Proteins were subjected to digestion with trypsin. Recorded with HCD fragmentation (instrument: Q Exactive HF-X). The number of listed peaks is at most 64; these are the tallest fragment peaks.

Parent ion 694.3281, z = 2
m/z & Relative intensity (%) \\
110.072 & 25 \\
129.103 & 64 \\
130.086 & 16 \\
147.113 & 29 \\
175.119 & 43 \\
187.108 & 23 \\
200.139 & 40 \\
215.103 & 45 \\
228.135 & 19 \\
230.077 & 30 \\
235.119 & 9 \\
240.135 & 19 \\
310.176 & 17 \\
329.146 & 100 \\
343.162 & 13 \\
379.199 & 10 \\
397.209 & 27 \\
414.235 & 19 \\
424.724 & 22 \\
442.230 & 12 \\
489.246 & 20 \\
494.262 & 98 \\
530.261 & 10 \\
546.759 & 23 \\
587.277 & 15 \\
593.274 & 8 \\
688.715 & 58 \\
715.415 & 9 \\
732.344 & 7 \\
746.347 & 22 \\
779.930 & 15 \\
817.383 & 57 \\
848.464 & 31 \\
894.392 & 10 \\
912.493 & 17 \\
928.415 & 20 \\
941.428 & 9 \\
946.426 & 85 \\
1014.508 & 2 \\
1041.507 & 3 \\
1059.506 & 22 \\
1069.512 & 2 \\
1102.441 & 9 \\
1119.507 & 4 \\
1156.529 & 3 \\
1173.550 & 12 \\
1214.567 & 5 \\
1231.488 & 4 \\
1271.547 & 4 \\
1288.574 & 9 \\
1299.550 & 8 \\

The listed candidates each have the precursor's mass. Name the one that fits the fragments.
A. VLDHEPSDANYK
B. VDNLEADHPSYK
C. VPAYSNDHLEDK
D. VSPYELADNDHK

B

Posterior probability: 99%
Annotated peaks:
110.072,imm H
129.103,y1-H2O
130.086,y1-NH3
147.113,y1
187.108,a2
200.139,internal NL-CO
215.103,b2
228.135,internal NL
230.077,internal DN
235.119,internal HP
310.176,y2
329.146,b3
343.162,internal DNL
379.199,y3-H2O
397.209,y3
414.235,a4
442.230,b4
494.262,y4
530.261,y9 2+
587.277,y10 2+
746.347,y6
817.383,y7
894.392,b8
928.415,y8-H2O
946.426,y8
1041.507,y9-H2O
1059.506,y9
1156.529,y10-NH3
1173.550,y10
1271.547,y11-NH3
1288.574,y11